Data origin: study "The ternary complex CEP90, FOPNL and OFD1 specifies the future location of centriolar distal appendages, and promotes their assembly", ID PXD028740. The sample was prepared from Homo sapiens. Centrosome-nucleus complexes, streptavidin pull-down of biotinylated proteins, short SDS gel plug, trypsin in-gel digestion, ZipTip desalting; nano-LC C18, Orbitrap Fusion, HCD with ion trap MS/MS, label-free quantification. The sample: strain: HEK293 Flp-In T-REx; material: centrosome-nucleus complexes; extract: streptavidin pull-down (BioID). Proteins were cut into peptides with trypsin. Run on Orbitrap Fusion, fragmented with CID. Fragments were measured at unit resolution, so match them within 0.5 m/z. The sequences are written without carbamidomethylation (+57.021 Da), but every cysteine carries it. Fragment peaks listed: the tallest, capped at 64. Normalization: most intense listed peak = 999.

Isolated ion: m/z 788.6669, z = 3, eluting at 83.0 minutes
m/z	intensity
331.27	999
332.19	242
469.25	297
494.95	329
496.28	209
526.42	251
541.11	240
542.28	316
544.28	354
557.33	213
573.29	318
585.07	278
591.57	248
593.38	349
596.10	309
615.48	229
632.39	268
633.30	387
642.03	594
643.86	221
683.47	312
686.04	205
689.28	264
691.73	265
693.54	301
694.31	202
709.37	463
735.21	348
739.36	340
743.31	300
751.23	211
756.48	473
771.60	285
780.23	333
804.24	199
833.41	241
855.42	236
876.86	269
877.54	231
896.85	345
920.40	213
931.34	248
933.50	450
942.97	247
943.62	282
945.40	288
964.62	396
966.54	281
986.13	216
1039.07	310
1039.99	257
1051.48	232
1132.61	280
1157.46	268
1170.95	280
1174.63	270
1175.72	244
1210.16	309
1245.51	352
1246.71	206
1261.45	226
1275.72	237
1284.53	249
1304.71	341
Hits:
  NSESTLFDSVEGDGAM[Oxidation]M[Oxidation]EEGVK, 60%
Peak assignments:
y7: 855.42
y12: 1284.53
b3: 331.27
b6: 632.39